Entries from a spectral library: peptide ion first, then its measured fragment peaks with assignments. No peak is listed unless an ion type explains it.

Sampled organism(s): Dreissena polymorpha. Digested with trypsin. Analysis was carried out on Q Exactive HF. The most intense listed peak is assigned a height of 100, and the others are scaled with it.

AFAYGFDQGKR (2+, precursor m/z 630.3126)
101.071|8 "imm. Q"
120.081|94 "imm. F"
136.076|41 "imm. Y"
158.091|3 "y1-NH3"
175.119|36 "y1"
191.118|90 "a2"
207.113|23 "int AY-CO"
219.113|100 "b2"
235.108|4 "int AY"
290.149|45 "b3"
292.128|6 "int AYG"
360.235|6 "y3"
375.694|3 "y6^2"
404.208|14 "y7^2"
471.261|2 "y4-NH3"
485.740|19 "y8^2"
488.293|38 "y4"
521.256|10 "y9^2"
603.321|19 "y5"
750.385|18 "y6"
790.385|7 "y7-NH3"
807.411|85 "y7"
970.472|49 "y8"
1024.480|3 "y9-NH3"
1041.512|51 "y9"
Assignment confidence: 99%

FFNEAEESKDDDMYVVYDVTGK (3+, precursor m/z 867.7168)
186.124|8 "y2-H2O"
187.107|8 "y2-NH3"
189.087|10 "int ES-CO"
199.144|8 "int VV"
201.086|7 "int EA"
204.134|30 "y2"
216.098|5 "int NE-CO"
216.135|4 "int SK"
217.081|15 "int ES"
226.081|11 "int NE-H2O"
235.145|18 "int YV-CO"
244.093|29 "int NE"
262.117|11 "int FN"
263.140|14 "int YV"
267.149|100 "a2"
279.098|8 "int YD"
295.144|27 "b2"
297.120|4 "int NEA-H2O"
305.183|69 "y3"
315.131|16 "int NEA"
330.130|4 "int EAE"
378.166|28 "int VYD"
391.159|4 "int FNE"
404.250|34 "y4"
409.188|15 "b3"
444.170|10 "int NEAE"
477.236|17 "int VVYD"
479.212|4 "int YDVT"
519.277|42 "y5"
538.231|4 "b4"
682.341|89 "y6"
714.280|12 "b12^2"
781.410|91 "y7"
880.477|62 "y8"
1032.454|5 "y18^2"
1043.536|28 "y9"
1153.997|4 "y20^2"
1174.578|8 "y10"
1404.648|7 "y12"
1427.559|25 "b12"
1519.647|10 "y13"
1558.593|10 "b13"
Assignment confidence: 99%

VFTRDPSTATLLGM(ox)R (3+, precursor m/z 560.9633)
120.081|100 "imm. F"
175.120|68 "y1"
219.149|69 "a2"
247.143|26 "b2"
315.179|59 "y3-CH4SO"
379.174|65 "y3"
428.261|80 "y4-CH4SO"
492.261|53 "y4"
520.248|7 "int FTRD"
541.347|38 "y5-CH4SO"
605.341|27 "y5"
619.320|29 "b5"
642.395|47 "y6-CH4SO"
706.393|25 "y6"
713.427|10 "y7-CH4SO"
785.402|8 "b7-H2O"
803.407|13 "b7"
886.434|8 "b8-H2O"
904.447|23 "b8"
975.486|23 "b9"
1058.525|34 "b10-H2O"
1076.526|9 "b10"
Assignment confidence: 99%